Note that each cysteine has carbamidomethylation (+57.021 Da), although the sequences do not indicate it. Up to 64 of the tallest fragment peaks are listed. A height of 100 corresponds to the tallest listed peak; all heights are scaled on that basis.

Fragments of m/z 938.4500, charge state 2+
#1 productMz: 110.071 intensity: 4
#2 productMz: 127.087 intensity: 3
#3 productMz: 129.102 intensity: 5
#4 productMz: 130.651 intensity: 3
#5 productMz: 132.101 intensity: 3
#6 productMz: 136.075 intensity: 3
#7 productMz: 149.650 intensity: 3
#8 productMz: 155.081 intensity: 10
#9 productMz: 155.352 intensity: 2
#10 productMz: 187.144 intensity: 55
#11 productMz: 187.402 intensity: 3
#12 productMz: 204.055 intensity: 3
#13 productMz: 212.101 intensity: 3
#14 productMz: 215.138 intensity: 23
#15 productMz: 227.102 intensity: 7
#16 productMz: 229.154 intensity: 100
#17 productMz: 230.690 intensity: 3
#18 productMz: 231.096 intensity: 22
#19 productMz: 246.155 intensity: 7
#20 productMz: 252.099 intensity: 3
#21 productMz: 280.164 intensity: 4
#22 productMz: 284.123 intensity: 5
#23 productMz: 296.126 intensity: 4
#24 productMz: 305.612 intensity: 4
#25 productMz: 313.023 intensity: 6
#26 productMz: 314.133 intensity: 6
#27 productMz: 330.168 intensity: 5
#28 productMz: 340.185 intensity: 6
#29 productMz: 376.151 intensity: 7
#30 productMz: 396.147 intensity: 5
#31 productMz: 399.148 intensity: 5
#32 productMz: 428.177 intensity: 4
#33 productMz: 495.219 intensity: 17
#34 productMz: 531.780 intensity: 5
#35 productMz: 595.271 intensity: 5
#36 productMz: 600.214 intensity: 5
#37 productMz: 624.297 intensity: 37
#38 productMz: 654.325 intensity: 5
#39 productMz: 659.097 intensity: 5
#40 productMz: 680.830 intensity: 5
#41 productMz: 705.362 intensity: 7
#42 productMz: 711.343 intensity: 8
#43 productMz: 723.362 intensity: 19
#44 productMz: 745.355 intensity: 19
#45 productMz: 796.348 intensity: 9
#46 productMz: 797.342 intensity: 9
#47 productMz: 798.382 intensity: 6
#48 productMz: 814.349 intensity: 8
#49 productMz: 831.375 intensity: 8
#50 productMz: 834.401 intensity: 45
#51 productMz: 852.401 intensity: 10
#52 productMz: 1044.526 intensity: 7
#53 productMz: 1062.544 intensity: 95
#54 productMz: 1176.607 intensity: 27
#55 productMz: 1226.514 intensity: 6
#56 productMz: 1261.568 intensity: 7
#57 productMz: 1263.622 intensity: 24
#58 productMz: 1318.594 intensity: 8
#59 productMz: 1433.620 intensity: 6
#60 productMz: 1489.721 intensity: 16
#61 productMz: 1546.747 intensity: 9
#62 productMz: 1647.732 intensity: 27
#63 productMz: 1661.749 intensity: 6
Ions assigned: 132.101 is y1; 229.154 is y2; 624.297 is y5; 723.362 is y6; 852.401 is y7; 1062.544 is y9; 531.780 is y9²⁺; 1176.607 is y10; 1263.622 is y11; 1489.721 is y13; 745.355 is y13²⁺; 1546.747 is y14; 1661.749 is y15; 831.375 is y15²⁺; 215.138 is b2; 330.168 is b3; 814.349 is b8; 1647.732 is b15; 340.185 is y3-H2O; 705.362 is y6-H2O; 834.401 is y7-H2O; 1044.526 is y9-H2O; 595.271 is b6-H2O; 796.348 is b8-H2O; 797.342 is b8-NH3; 187.144 is a2; 127.087 is internal-GP-CO; 155.081 is internal-GP; 212.101 is internal-NP; 227.102 is internal-PE; 284.123 is internal-GPE; 296.126 is internal-PES-H2O; 314.133 is internal-PES; 396.147 is internal-HEE; 399.148 is internal-DGPE; 428.177 is internal-PESN; 495.219 is internal-EVHE; 110.071 is imm H
Peptide call: TLDGPESNPLEVHEEPL - 0.99
Mods: none
Calculated monoisotopic mass: 1874.8898 Da
Precursor error: -2.3 ppm
Source protein: Raftlin (RFTN1, Q14699)

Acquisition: The sample analysed here came from Homo sapiens. These are HCD spectra.